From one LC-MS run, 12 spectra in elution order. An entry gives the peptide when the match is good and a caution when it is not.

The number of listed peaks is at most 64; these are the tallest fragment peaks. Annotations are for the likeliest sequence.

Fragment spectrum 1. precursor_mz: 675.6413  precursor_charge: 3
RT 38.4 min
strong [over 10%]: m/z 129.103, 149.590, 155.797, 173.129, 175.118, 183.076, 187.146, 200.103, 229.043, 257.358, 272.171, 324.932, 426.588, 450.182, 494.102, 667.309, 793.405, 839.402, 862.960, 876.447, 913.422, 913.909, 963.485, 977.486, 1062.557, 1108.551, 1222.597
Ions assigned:
175.118,y1 +R
876.447,y8
963.485,y9 +S
1062.557,y10 +V
1222.597,y11 +C(cam)
913.422,y16^2+
200.103,b2 +AQ
183.076,b2-NH3
Rank 1: AQSC(cam)ENLC(cam)VSGSLNDSKR
How sure: high
Chemical formula: C78H133N27O32S2; Calculated mass: 2023.9051 Da; Bond coverage: 6 of 17; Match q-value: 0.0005

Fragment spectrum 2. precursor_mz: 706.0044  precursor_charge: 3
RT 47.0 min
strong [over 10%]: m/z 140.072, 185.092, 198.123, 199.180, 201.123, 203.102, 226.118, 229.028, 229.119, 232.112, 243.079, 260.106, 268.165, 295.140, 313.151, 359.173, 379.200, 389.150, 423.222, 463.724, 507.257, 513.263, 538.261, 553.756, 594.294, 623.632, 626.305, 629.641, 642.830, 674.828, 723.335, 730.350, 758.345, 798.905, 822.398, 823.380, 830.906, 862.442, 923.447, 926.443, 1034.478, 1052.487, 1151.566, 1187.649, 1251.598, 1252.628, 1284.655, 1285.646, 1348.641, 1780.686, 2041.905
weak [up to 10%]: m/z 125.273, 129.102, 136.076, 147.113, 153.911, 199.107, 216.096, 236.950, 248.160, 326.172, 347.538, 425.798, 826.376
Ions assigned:
147.113,y1 +K
248.160,y2 +T
758.345,y6
926.443,y8 +PA
463.724,y8^2+
513.263,y9^2+ +V
1251.598,y11 +PE
626.305,y11^2+
1348.641,y12 +P
674.828,y12^2+
830.906,y15^2+ +PSQ
129.102,y1-H2O
862.442,y8-CH4SO
1284.655,y12-CH4SO
642.830,y12-CH4SO^2+
730.350,y13-NH3^2+
798.905,y15-CH4SO^2+
822.398,y15-NH3^2+
203.102,a2
268.165,internal-VPA
295.140,internal-QPS-H2O
313.151,internal-QPS
326.172,internal-PEV
423.222,internal-PPEV
507.257,internal-PSQPP
538.261,internal-PQPSQ
Rank 1: ETPQPSQPPEVPAHEM(ox)PTK
How sure: high
Chemical formula: C91H142N24O32S; Calculated mass: 2114.9943 Da; Bond coverage: 8 of 18; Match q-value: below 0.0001

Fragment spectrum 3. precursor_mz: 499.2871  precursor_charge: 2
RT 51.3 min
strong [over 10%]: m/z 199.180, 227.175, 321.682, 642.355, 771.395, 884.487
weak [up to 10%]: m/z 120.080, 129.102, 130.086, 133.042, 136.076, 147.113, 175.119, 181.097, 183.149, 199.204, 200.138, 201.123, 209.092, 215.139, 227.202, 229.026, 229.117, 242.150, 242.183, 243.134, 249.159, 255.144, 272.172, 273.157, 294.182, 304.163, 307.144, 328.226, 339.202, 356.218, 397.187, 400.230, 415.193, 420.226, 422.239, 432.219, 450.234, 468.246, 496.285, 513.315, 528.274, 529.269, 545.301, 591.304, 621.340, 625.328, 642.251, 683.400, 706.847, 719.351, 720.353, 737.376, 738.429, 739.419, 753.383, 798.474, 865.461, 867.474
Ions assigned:
175.119,y1 +R
304.163,y2 +E
432.219,y3 +Q
545.301,y4 +L
273.157,y4^2+
642.355,y5 +P
321.682,y5^2+
771.395,y6 +E
884.487,y7 +L
227.175,b2 +LL
356.218,b3 +E
415.193,y3-NH3
528.274,y4-NH3
625.328,y5-NH3
753.383,y6-H2O
199.180,a2
328.226,a3
215.139,internal-LE-CO
242.150,internal-LQ
243.134,internal-LE
339.202,internal-PLQ
468.246,internal-EPLQ
Rank 1: LLEPLQER
How sure: very high
Chemical formula: C44H76N12O14; Calculated mass: 996.5604 Da; Bond coverage: 7 of 7; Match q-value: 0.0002

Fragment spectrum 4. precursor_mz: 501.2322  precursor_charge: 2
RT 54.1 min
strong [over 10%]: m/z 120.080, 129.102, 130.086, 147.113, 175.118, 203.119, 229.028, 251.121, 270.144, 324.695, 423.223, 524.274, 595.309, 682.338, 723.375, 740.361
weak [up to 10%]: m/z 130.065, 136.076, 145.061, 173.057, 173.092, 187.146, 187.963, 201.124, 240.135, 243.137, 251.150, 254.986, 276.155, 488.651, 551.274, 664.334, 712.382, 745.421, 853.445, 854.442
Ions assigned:
147.113,y1 +K
276.155,y2 +E
423.223,y3 +F
524.274,y4 +T
595.309,y5 +A
682.338,y6 +S
173.057,b2 +DG
129.102,y1-H2O
130.086,y1-NH3
664.334,y6-H2O
145.061,a2
173.092,internal-AT
120.080,immonium F
Rank 1: DGFSATFEK
How sure: very high
Chemical formula: C45H64N10O16; Calculated mass: 1000.4502 Da; Bond coverage: 7 of 8; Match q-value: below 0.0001

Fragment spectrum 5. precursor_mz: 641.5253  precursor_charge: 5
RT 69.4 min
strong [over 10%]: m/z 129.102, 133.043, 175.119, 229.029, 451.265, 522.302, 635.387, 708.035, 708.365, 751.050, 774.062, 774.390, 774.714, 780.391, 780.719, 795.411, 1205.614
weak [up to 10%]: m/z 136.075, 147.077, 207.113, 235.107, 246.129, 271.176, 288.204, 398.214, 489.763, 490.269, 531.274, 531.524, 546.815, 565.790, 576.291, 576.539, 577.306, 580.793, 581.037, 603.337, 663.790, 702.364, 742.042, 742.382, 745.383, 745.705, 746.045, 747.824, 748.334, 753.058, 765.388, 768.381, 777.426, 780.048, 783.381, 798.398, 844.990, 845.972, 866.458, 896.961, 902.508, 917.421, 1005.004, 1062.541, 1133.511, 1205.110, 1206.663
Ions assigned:
175.119,y1 +R
288.204,y2 +I
451.265,y3 +Y
522.302,y4 +A
635.387,y5 +I
795.411,y6 +C(cam)
398.214,y6^2+
866.458,y7 +A
780.391,y20^3+
489.763,b9^2+
603.337,b11^2+ +LN
708.035,b19^3+
751.050,b20^3+ +E
780.048,b21^3+ +S
1205.110,b22^2+ +A
271.176,y2-NH3
207.113,internal-AY-CO
235.107,internal-AY
745.383,internal-PHIHLM(ox)
133.043,immonium C(cam)
136.075,immonium Y
490.269,b9^2+ 13C
708.365,b19^3+ 13C
780.719,y20^3+ 13C
1205.614,b22^2+ 13C
Rank 1: NSKPVHTTILNPHIHLM(ox)GDESAC(cam)IAYIR
How sure: high
Chemical formula: C139H223N41O42S2; Calculated mass: 3202.6016 Da; Bond coverage: 12 of 27; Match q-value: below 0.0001

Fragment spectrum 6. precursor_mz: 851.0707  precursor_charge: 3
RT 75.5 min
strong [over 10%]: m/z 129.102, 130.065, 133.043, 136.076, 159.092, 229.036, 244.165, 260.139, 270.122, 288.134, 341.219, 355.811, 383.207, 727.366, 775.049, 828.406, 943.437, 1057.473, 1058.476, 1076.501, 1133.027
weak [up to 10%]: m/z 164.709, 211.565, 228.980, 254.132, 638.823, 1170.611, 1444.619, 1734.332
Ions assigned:
244.165,y2 +PK
341.219,y3 +P
727.366,y7
828.406,y8 +T
943.437,y9 +D
1057.473,y10 +N
288.134,b2 +WT
129.102,y1-H2O
270.122,b2-H2O
383.207,b3-H2O
638.823,b12-H2O^2+
260.139,a2
159.092,immonium W
1058.476,y10 13C
Rank 1: WTILLDAHEAGSAENDTADAEPPK
How sure: high
Chemical formula: C110H167N29O41; Calculated mass: 2550.1874 Da; Bond coverage: 7 of 23; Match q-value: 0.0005

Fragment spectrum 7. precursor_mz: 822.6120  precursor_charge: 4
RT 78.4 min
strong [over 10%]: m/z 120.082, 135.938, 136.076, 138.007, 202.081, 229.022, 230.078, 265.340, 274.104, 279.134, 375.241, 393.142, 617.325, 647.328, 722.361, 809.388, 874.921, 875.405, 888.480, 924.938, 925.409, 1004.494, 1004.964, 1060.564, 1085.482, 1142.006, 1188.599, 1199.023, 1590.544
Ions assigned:
617.325,y5
888.480,y8 +GTL
1060.564,y10 +AT
1188.599,y11 +Q
809.388,y14^2+ +EYH
874.921,y15^2+ +M
230.078,b2 +ND
393.142,b3 +Y
202.081,a2
274.104,internal-SGE
120.082,immonium F
136.076,immonium Y
Rank 1: NDYSGEILNNC(cam)C(cam)VMEYHQATGTLSAHFR
How sure: high
Chemical formula: C138H207N41O47S3; Calculated mass: 3286.4230 Da; Bond coverage: 8 of 27; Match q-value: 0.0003

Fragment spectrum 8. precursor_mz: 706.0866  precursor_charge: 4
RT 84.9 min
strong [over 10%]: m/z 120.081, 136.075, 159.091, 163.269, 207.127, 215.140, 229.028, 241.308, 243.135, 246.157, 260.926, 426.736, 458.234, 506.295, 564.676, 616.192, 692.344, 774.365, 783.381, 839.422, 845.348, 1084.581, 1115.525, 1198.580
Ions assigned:
246.157,y2 +AR
458.234,y4 +PD
692.344,y6 +PH
839.422,y7 +F
1115.525,y9 +FE
243.135,b2 +LE
215.140,a2
120.081,immonium F
136.075,immonium Y
Rank 1: LELC(cam)ATRPEGTDSYIFEFPHPDAR
How sure: high
Chemical formula: C125H185N33O40S; Calculated mass: 2820.3177 Da; Bond coverage: 6 of 23; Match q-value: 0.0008

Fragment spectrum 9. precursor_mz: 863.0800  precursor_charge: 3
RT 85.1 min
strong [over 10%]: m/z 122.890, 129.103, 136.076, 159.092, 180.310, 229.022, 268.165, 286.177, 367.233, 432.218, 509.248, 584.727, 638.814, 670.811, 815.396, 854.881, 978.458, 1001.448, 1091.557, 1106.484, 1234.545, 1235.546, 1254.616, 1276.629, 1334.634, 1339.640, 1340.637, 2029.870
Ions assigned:
432.218,y3 +QER
1106.484,y9
1234.545,y10 +Q
815.396,b7
978.458,b8 +Y
1091.557,b9 +L
1254.616,b10 +Y
1001.448,y8-H2O
268.165,internal-PVA
136.076,immonium Y
1235.546,y10 13C
Rank 1: RDPVAFEYLYVQSC(cam)NDVVQER
How sure: high
Chemical formula: C113H171N31O37S; Calculated mass: 2586.2173 Da; Bond coverage: 7 of 20; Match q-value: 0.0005

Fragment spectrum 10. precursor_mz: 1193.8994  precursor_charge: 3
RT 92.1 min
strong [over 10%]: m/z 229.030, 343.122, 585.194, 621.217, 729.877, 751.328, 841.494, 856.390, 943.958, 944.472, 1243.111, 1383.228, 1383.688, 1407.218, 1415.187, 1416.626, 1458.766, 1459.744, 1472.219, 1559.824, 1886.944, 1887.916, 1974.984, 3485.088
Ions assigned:
841.494,y8
1458.766,y15
729.877,y15^2+
1559.824,y16 +T
1886.944,y19 +PTE
943.958,y19^2+
1415.187,y27^2+
751.328,b7
343.122,b4-H2O
621.217,b6-NH3
Rank 1: SGSEYNLPTFM(ox)SLYSPTETPSGSSTTPSSGRPLK
How sure: low

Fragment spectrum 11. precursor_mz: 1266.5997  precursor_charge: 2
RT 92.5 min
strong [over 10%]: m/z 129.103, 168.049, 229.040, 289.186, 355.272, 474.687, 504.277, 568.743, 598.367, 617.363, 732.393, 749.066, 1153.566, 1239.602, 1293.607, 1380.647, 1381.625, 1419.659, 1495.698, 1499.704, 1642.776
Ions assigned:
289.186,y3 +AAK
504.277,y5 +SQ
617.363,y6 +I
732.393,y7 +D
1293.607,y11
1380.647,y12 +S
1495.698,y13 +D
355.272,b3 +KIL
598.367,b6 +AGD
1239.602,b11
1499.704,b13 +PY
129.103,y1-H2O
Rank 1: KILAGDYEFDSPYWDDISQAAK
How sure: high
Chemical formula: C116H166N26O38; Calculated mass: 2531.1856 Da; Bond coverage: 10 of 21; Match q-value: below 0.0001

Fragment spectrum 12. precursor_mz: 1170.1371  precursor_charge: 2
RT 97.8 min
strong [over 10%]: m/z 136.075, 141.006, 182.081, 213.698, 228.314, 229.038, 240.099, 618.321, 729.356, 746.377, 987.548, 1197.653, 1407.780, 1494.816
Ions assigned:
746.377,y7
1197.653,y11
1407.780,y13 +PL
1494.816,y14 +S
729.356,y7-NH3
Rank 1: VTIQQFQSPLPIQIPSSQATR
How sure: low

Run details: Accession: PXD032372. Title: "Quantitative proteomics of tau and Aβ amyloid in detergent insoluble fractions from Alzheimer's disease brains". The sample was obtained from Homo sapiens. Sarkosyl-insoluble pellets from frontal cortex of Alzheimer's disease brains were analysed by quantitative proteomics to measure amyloid-beta and tau peptides and their modifications. All runs are from AD brains; there is no control group. Experimental condition: material: frontal cortex; clinical group: Alzheimer's disease. The proteins were cleaved with trypsin. Recorded with HCD fragmentation (instrument: Orbitrap Eclipse).